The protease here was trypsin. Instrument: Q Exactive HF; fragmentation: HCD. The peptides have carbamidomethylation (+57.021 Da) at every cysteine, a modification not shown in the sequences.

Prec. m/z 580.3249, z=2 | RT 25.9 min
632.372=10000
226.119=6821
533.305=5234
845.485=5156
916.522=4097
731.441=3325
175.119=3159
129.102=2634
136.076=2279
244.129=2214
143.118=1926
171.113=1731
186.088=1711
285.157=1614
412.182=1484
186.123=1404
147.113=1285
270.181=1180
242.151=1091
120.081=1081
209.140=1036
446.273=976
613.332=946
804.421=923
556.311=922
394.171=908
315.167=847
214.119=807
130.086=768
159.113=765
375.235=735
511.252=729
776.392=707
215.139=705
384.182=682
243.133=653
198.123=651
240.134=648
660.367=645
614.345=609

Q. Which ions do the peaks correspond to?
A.
175.119	y1 +R
533.305	y5
632.372	y6 +V
731.441	y7 +V
845.485	y8 +N
916.522	y9 +A
244.129	b3 +GSV
315.167	b4 +A
226.119	b3-18
412.182	b5-17
511.252	b6-17
143.118	internal VA-28
171.113	internal VA
186.088	internal AN
186.123	internal NV-28
214.119	internal NV
215.139	internal TL
285.157	internal VAN

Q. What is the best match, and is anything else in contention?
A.
#1 GSVANVVGSTLR, 0.98

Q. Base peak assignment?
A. m/z 632.372 is assigned as y6, that is, the last 6 residues (VGSTLR), charge 1+.

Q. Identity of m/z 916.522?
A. m/z 916.522 represents y9, namely the last 9 residues (ANVVGSTLR), charge 1+.

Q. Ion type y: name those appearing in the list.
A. y1, y5, y6, y7, y8 and y9.